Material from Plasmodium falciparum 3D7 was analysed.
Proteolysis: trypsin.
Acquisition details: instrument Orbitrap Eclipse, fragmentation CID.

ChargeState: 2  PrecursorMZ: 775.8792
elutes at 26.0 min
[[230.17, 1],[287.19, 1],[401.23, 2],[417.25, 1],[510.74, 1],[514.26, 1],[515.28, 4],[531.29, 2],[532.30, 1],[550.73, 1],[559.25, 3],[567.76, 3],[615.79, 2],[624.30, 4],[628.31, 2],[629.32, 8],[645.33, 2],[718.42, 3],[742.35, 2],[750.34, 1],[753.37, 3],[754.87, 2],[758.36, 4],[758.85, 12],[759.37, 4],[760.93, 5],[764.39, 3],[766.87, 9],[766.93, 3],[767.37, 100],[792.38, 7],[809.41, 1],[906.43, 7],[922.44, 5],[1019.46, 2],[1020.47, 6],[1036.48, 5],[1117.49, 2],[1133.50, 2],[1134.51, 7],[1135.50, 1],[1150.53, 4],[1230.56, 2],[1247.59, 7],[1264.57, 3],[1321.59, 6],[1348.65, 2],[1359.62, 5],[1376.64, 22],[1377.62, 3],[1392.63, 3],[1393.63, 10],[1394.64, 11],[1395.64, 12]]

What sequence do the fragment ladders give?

The neutral mass of the precursor (m/z 775.8792, 2+) is 1549.744 Da.

y series, read from the C-terminus, beginning at water plus a proton (19.018):
y 417.25: +398.23 = residues not identified by this step
y 531.29: +114.04 = N
y 645.33: +114.04 = N
y 759.37: +114.04 = N
y 922.44: +163.07 = Y
y 1036.48: +114.04 = N
y 1150.53: +114.05 = N
y 1264.57: +114.04 = N
Final y -> MH+: 286.18 = G with the terminal +229.16

b ions in order from the N-terminus, measured from a proton (1.007):
b1 287.19: +286.18 = G with the terminal +229.16
b2 401.23: +114.04 = N
b3 515.28: +114.05 = N
b4 629.32: +114.04 = N
b5 792.38: +163.06 = Y
b6 906.43: +114.05 = N
b7 1020.47: +114.04 = N
b8 1134.51: +114.04 = N
b9 1247.59: +113.08 = L/I
b10 1376.64: +129.05 = E
Whole peptide (MH+, less water) minus the last b ion: 156.10 = R

Match: (+229.16)-GNNNYNNNLER, calculated mass 1549.744 Da. These steps cannot tell L from I.

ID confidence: near certain, 99%
Identified fragments: 230.17 tag ion; 287.19 b1; 401.23 b2; 417.25 y3; 514.26 y4-NH3; 515.28 b3; 531.29 y4; 628.31 y5-NH3; 629.32 b4; 645.33 y5; 742.35 y6-NH3; 759.37 y6; 764.39 a5; 766.87 prec-H2O 2+; 767.37 prec-NH3 2+; 792.38 b5; 906.43 b6; 922.44 y7; 1019.46 y8-NH3; 1020.47 b7; 1036.48 y8; 1117.49 b8-NH3; 1133.50 y9-NH3; 1134.51 b8; 1150.53 y9; 1230.56 b9-NH3; 1247.59 b9; 1264.57 y10; 1348.65 a10; 1359.62 b10-NH3; 1376.64 b10